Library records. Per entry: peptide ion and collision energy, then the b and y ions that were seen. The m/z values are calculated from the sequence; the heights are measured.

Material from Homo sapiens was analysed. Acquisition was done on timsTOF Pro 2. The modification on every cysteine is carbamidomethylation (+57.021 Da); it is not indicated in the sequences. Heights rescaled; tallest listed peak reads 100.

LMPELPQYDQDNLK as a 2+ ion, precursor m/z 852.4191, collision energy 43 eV
(245.13,80) b2, (374.24,85) y3, (471.23,100) b4, (584.31,60) b5, (617.33,65) y5, (1120.53,44) y9, (1233.61,46) y10, (1362.65,37) y11

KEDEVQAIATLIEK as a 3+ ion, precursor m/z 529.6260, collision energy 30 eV
(373.17,22) b3, (389.24,34) y3, (502.32,100) y4, (601.28,74) b5, (603.37,53) y5, (674.41,53) y6, (729.34,84) b6, (787.49,15) y7,
(800.38,62) b7, (858.53,49) y8

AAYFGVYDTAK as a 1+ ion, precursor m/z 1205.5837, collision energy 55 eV
(306.14,51) b3, (510.23,62) b5, (597.29,100) y5, (609.30,29) b6, (696.36,58) y6, (753.38,36) y7, (772.37,95) b7, (887.39,40) b8,
(900.45,39) y8, (1059.48,28) b10, (1063.51,71) y9

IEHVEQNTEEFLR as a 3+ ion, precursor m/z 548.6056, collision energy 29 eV
(380.19,79) b3, (425.71,88) b7^2+, (435.27,85) y3, (454.73,57) y7^2+, (476.23,92) b8^2+, (479.26,26) b4, (518.76,86) y8^2+, (564.31,100) y4,
(608.30,48) b5, (693.36,65) y5, (736.36,40) b6, (794.40,63) y6, (850.41,49) b7, (908.45,56) y7, (951.45,45) b8

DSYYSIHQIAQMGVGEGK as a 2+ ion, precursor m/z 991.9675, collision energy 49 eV
(333.18,42) y3, (390.20,100) y4, (876.42,34) y9, (1117.57,61) y11, (1254.63,36) y12

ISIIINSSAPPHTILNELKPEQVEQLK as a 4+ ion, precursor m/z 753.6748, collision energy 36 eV
(314.21,56) b3, (427.29,44) b4, (517.30,41) y4, (540.38,37) b5, (549.81,21) y9^2+, (616.37,48) y5, (741.45,44) b7, (784.44,50) y13^2+,
(840.98,64) y14^2+, (960.03,43) y16^2+, (970.52,76) y8, (1008.56,100) y17^2+, (1057.09,62) y18^2+, (1092.60,35) y19^2+, (1098.62,45) y9, (1179.64,46) y21^2+,
(1236.66,50) y22^2+, (1293.20,38) y23^2+, (1349.74,31) y24^2+

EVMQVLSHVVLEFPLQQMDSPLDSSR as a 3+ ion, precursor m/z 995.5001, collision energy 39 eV
(349.18,34) y3, (462.73,44) b8^2+, (512.27,42) b9^2+, (568.26,29) y10^2+, (587.29,26) b5, (618.34,34) b11^2+, (674.35,100) y6, (682.87,36) b12^2+,
(700.37,26) b6, (737.35,77) y13^2+, (756.40,34) b13^2+, (761.38,26) y7, (804.93,40) b14^2+, (810.89,46) y14^2+, (876.41,15) y8, (931.95,30) y16^2+,
(1007.45,25) y9, (1112.56,43) b19^2+, (1122.60,23) b10, (1135.50,56) y10, (1199.61,31) y21^2+, (1235.68,3) b11, (1249.14,3) y22^2+, (1263.56,28) y11,
(1364.72,8) b12, (1376.65,27) y12, (1473.70,34) y13

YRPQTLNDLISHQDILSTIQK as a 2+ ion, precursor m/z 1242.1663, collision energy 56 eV
(388.26,100) y3, (489.30,35) y4, (689.42,13) y6, (988.48,25) b8, (1269.68,35) y11